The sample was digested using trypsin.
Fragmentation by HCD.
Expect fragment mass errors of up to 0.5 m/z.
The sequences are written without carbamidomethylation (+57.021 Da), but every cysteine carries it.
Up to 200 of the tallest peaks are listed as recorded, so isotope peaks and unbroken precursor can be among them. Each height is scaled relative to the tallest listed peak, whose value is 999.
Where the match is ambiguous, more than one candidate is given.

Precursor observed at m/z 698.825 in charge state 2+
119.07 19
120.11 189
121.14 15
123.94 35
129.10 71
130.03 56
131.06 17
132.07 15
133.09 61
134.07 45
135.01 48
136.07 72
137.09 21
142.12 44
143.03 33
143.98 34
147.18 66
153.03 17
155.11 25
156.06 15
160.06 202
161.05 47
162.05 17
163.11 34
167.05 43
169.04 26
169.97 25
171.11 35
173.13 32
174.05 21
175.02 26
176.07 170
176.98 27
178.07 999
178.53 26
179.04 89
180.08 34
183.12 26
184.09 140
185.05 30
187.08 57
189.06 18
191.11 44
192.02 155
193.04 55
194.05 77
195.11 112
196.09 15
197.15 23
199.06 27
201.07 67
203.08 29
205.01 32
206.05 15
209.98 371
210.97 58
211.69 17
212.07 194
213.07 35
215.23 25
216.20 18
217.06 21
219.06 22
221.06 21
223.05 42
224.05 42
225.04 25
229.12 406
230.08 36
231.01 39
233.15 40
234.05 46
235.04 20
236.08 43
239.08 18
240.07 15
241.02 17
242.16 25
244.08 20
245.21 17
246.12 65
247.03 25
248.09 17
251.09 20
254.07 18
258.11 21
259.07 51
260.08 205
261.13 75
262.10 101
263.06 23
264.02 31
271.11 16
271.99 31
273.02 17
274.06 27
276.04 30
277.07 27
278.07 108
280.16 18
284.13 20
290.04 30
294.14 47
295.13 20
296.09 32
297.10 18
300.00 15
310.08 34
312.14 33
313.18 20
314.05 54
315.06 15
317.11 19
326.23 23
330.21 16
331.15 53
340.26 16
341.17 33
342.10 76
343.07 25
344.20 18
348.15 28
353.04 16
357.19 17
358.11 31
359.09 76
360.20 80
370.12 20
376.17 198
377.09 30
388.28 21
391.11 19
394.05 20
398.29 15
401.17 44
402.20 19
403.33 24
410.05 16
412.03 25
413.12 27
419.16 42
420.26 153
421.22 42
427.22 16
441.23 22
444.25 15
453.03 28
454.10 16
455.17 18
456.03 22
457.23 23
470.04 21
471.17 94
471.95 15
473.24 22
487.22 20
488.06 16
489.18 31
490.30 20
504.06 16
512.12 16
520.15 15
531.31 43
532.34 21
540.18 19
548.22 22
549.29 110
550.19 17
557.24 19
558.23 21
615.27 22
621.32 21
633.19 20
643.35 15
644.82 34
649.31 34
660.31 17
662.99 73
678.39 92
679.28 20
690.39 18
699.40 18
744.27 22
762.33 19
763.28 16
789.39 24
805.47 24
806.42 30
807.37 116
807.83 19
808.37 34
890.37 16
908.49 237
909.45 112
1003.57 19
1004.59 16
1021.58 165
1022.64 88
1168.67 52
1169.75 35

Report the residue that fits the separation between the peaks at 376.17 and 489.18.
Gap 113.01: leucine or isoleucine (L/I), residue mass 113.08.

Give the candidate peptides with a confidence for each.
NNFLTEEECIK (prob. 99%)

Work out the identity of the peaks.
b2 = 229.12; y7 = 908.49; y2 = 260.08; b3 = 376.17; b2-NH3 = 212.07; immonium F = 120.11; y8 = 1021.58; y3 = 420.26; y6 = 807.37; y7 iso1 = 909.45; y4 = 549.29; b4-H2O = 471.17; y5 = 678.39; y8 iso1 = 1022.64; b3-NH3 = 359.09; y1-H2O = 129.10; y1 = 147.18; y9 = 1168.67; y4-H2O = 531.31; y3 iso1 = 421.22; y9 iso1 = 1169.75; b4 = 489.18; b3 iso1 = 377.09; a3 = 348.15; y2-H2O = 242.16; y6-H2O = 789.39; y5 iso1 = 679.28; y4 iso1 = 550.19